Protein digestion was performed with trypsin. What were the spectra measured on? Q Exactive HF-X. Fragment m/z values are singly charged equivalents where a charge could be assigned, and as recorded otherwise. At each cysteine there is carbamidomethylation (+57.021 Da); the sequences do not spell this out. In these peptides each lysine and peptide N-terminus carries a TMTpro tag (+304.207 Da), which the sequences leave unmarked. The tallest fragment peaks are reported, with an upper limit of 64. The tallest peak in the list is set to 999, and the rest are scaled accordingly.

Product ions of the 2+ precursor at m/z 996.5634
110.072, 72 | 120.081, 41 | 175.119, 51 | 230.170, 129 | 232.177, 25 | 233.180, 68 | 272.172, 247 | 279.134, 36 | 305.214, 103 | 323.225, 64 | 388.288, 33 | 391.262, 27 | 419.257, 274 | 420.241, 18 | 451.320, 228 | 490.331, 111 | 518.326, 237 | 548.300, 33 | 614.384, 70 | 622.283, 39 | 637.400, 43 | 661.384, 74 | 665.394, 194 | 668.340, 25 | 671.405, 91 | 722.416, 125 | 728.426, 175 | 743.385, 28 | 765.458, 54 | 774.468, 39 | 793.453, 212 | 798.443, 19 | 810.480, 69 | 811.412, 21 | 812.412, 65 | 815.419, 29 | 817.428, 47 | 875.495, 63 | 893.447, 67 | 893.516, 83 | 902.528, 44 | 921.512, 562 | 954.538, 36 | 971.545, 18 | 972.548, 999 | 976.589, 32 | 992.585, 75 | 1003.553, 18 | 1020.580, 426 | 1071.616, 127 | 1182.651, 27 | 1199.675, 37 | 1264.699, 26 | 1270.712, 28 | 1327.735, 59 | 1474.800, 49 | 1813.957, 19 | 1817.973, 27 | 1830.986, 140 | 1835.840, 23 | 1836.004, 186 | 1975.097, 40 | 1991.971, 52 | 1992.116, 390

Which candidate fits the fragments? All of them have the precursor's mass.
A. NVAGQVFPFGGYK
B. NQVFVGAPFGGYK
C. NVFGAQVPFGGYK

It's C: NVFGAQVPFGGYK. b and y ions matched in the spectrum: 11 for A, 11 for B and 19 for C.

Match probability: 99%
Assignments: y1+ +K (451.320) | y2+ +Y (614.384) | y3+ +G (671.405) | y4+ +G (728.426) | y5+ +F (875.495) | y6+ +P (972.548) | y7+ +V (1071.616) | y8+ +Q (1199.675) | y9+ +A (1270.712) | y10+ +G (1327.735) | y11+ +F (1474.800) | b1+ +N (419.257) | b2+ +V (518.326) | b3+ +F (665.394) | b4+ +G (722.416) | b5+ +A (793.453) | b6+ +Q (921.512) | b7+ +V (1020.580) | b9+ +PF (1264.699) | y8-NH3+ (1182.651) | b7-NH3+ (1003.553) | a1+ (391.262) | a2+ (490.331) | a3+ (637.400) | a5+ (765.458) | a6+ (893.516) | a7+ (992.585) | precursor+ (1992.116) | immonium F (120.081) | cleaved tag (305.214)